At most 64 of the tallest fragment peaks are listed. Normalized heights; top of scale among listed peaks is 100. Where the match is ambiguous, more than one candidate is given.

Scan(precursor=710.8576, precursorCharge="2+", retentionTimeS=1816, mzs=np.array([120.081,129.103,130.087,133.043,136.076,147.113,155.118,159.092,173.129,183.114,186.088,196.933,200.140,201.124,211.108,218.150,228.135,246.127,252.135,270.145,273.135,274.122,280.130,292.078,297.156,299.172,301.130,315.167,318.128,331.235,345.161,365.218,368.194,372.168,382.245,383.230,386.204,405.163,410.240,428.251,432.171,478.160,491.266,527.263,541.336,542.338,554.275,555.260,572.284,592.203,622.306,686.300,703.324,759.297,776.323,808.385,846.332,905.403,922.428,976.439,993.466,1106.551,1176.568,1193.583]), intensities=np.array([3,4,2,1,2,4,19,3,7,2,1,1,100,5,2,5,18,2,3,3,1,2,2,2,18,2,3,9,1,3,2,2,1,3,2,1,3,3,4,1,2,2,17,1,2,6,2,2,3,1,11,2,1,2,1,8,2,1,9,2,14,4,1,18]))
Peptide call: [Carbamidomethyl]-GISLANWMC[Carbamidomethyl]LAK
Probability correct: 65%
Fragment annotation: 200.140 is a(2) | 1193.583 is y(10) | 228.135 is b(2) | 297.156 is b(3)-H2O | 491.266 is y(4) | 993.466 is y(8) | 622.306 is y(5) | 315.167 is b(3) | 922.428 is y(7) | 808.385 is y(6) | 201.124 is y(2)-NH3 | 218.150 is y(2) | 410.240 is b(4)-H2O | 147.113 is y(1) | 1106.551 is y(9) | 129.103 is y(1)-H2O | 331.235 is y(3) | 372.168 is internal ANW | 301.130 is internal NW | 159.092 is imm(W) | 405.163 is internal MC[Carbamidomethyl]L | 386.204 is internal SLAN | 345.161 is internal C[Carbamidomethyl]LA | 292.078 is internal MC[Carbamidomethyl] | 130.087 is y(1)-NH3 | 432.171 is internal NWM | 274.122 is internal C[Carbamidomethyl]L | 246.127 is internal C[Carbamidomethyl]L-CO | 478.160 is internal WMC[Carbamidomethyl] | 976.439 is y(8)-NH3 | 299.172 is internal LAN | 186.088 is internal AN | 905.403 is y(7)-NH3 | 428.251 is b(4) | 273.135 is internal NW-CO | 592.203 is internal NWMC[Carbamidomethyl] | 318.128 is internal WM | 133.043 is imm(C(cam))

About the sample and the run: Sample from Homo sapiens. Sample conditions: material: sputum. The protein sample was treated with trypsin for digestion. MS/MS acquired on Q Exactive HF.